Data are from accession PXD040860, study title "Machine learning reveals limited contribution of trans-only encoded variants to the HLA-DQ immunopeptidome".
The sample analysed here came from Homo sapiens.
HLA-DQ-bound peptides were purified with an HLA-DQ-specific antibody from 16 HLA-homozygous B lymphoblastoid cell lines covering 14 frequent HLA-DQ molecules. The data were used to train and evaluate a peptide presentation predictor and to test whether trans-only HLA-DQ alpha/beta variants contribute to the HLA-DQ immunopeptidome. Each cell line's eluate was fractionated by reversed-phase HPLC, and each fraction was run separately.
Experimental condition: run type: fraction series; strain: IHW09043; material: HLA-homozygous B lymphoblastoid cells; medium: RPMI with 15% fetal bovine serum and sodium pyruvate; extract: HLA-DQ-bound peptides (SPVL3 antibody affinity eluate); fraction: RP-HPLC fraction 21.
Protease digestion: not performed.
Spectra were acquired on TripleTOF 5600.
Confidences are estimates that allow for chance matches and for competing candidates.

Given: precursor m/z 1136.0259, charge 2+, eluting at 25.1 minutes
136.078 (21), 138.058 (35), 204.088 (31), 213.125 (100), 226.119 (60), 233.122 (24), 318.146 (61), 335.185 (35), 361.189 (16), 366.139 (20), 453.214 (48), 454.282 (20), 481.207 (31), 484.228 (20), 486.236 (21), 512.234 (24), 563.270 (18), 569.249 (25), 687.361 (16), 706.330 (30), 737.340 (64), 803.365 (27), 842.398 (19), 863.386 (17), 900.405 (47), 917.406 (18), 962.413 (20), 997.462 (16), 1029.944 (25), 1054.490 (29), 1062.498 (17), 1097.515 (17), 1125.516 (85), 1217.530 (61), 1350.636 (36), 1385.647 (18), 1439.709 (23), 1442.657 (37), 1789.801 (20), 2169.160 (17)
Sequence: YPGYPQPGYGHPAGYPQPMPP
Confidence: 90%
PTMs: none
Formula: C108H143N25O28S
Precursor mass error: +5.2 ppm
Cleavages seen: 8 of 20
Neutral mass: 2270.037 Da
Explained peaks: imm Y = 136.078; y2+ = 213.125; int(PAG) = 226.119; b3+ = 318.146; a4+ = 453.214; b4+ = 481.207; int(YPQP) = 486.236; b6+ = 706.330; b7+ = 803.365; b8-H2O+ = 842.398; y19-NH3++ = 997.462; b19++ = 1029.944; y10+ = 1054.490; b11+ = 1217.530; b13+ = 1385.647; b14+ = 1442.657